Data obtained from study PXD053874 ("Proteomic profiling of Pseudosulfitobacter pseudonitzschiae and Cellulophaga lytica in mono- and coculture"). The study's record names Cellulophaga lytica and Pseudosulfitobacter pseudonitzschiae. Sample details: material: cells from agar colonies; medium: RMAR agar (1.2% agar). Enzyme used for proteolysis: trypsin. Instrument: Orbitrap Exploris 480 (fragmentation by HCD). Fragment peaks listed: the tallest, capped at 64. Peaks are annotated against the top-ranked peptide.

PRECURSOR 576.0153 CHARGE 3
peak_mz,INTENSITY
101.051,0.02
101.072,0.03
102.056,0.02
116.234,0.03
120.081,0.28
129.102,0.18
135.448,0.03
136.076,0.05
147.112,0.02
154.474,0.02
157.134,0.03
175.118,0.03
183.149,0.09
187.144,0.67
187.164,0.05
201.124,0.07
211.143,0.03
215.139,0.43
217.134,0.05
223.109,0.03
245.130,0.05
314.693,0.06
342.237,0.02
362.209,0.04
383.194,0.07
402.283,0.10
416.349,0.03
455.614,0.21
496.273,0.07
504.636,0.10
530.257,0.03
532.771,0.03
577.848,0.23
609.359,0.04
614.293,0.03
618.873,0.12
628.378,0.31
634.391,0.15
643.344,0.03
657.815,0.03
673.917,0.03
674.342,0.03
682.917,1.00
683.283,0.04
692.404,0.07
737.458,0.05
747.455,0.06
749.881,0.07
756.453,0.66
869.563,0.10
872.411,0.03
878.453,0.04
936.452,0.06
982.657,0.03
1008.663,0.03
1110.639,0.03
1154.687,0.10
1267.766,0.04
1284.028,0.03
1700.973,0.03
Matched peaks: y1 +K = 147.112 | y3 +VR = 402.283 | y5 +PE = 628.378 | y5^2+ = 314.693 | y7 +LK = 869.563 | y10 +GDL = 1154.687 | y10^2+ = 577.848 | y11 +I = 1267.766 | y11^2+ = 634.391 | y12^2+ +P = 682.917 | y12^3+ = 455.614 | y13^2+ +F = 756.453 | y13^3+ = 504.636 | b2 +TL = 215.139 | b3 +F = 362.209 | y1-H2O = 129.102 | y12-H2O^2+ = 673.917 | a2 = 187.144 | internal-PI-CO = 183.149 | internal-PI = 211.143 | internal-FP-CO = 217.134 | internal-FP = 245.130 | internal-PIGD = 383.194 | internal-PIGDL = 496.273 | internal-PIGDLL = 609.359 | imm(E) = 102.056 | imm(F) = 120.081
Top hit: TLFPIGDLLKPEVRK, 99%
Elemental formula: C81H136N20O21
Theoretical neutral mass: 1725.0189 Da
Error: +3.0 ppm
Explained intensity: 80%
Bonds covered: 8 of 14
Taxon: Cellulophaga lytica